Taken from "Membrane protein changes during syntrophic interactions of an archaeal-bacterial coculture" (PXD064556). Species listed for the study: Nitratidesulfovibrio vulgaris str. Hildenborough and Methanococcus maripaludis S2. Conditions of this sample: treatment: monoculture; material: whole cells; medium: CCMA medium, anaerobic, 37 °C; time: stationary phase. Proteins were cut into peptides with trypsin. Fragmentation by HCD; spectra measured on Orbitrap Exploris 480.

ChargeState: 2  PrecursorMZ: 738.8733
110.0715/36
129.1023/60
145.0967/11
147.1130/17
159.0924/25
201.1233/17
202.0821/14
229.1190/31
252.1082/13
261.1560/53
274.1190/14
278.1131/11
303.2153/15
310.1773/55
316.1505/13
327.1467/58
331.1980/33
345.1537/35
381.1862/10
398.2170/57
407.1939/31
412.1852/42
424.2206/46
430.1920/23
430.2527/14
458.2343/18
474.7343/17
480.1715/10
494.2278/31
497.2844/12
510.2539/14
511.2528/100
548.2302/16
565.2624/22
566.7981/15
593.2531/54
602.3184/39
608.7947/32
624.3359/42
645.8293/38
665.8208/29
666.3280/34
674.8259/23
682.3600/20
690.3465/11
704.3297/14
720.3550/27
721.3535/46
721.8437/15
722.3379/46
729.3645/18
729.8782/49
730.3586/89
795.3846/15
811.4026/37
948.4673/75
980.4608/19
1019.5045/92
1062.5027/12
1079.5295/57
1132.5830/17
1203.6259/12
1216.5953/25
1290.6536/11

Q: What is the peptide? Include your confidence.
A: WSAIAHENAVHNK (confidence 0.99)

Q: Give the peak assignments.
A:
m/z 110.0715: Imm-H
m/z 129.1023: y1-H2O
m/z 147.1130: y1
m/z 159.0924: Imm-W
m/z 252.1082: internal HN
m/z 261.1560: y2
m/z 274.1190: b2
m/z 327.1467: b3-H2O
m/z 345.1537: b3
m/z 381.1862: y3-NH3
m/z 398.2170: y3
m/z 458.2343: b4
m/z 474.7343: y8++
m/z 497.2844: y4
m/z 510.2539: y9++
m/z 566.7981: y10++
m/z 602.3184: y11++
m/z 608.7947: b11++
m/z 645.8293: y12++
m/z 665.8208: b12++
m/z 666.3280: b6
m/z 682.3600: y6
m/z 729.8782: precursor-H2O++
m/z 730.3586: precursor-NH3++
m/z 795.3846: b7
m/z 811.4026: y7
m/z 948.4673: y8
m/z 980.4608: b9
m/z 1019.5045: y9
m/z 1062.5027: b10-NH3
m/z 1079.5295: b10
m/z 1132.5830: y10
m/z 1203.6259: y11
m/z 1216.5953: b11
m/z 1290.6536: y12

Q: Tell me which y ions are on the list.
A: y1, y2, y3, y4, y6, y7, y8, y9, y10, y11 and y12.

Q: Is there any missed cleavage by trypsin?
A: Count: 0.

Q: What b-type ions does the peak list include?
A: b2, b3, b4, b6, b7, b9, b10, b11 and b12.

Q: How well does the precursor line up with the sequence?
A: A theoretical m/z of 738.8708 puts the error at +3.4 ppm.